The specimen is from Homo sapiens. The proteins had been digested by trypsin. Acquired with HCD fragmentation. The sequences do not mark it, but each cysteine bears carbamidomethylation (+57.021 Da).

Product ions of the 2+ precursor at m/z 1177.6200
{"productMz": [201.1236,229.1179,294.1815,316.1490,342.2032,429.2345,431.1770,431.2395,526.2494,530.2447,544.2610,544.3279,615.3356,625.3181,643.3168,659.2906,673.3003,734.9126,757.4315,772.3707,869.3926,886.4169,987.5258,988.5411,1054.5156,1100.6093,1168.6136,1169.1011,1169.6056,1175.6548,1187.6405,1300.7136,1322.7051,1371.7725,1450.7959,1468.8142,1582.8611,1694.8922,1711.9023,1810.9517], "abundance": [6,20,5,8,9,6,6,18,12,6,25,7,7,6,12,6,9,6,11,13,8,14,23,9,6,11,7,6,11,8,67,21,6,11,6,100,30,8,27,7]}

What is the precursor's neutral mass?
Mass (neutral) 2353.225 Da, computed as (m/z − 1.00728) × 2.

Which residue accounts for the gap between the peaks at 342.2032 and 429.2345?
The observed gap, 87.0313, agrees with the residue mass of serine (S), 87.0320.

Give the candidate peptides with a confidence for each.
VELSDVQ[+0.9840]NPAISITENVLHFK, 0.95

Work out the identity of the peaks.
y2 at 294.1815, y3 at 431.2395, y4 at 544.3279, y6 at 757.4315, y8 at 987.5258, y9 at 1100.6093, y10 at 1187.6405, y11 at 1300.7136, y12 at 1371.7725, y13 at 1468.8142, y13²⁺ at 734.9126, y14 at 1582.8611, y15 at 1711.9023, b2 at 229.1179, b3 at 342.2032, b4 at 429.2345, b5 at 544.2610, b7 at 772.3707, b8 at 886.4169, b10 at 1054.5156, y13-H2O at 1450.7959, b5-H2O at 526.2494, b6-H2O at 625.3181, b8-NH3 at 869.3926, a2 at 201.1236, precursor-H2O²⁺ at 1168.6136, precursor-NH3²⁺ at 1169.1011, int(LSD) at 316.1490, int(SDVQ[+0.9840]) at 431.1770, precursor-NH3²⁺+i at 1169.6056

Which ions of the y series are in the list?
y2, y3, y4, y6, y8, y9, y10, y11, y12, y13, y14 and y15.

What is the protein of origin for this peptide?
Very-long-chain (3R)-3-hydroxyacyl-CoA dehydratase 3 (HACD3, Q9P035), residues 23 to 43.

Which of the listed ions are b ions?
b2, b3, b4, b5, b7, b8 and b10.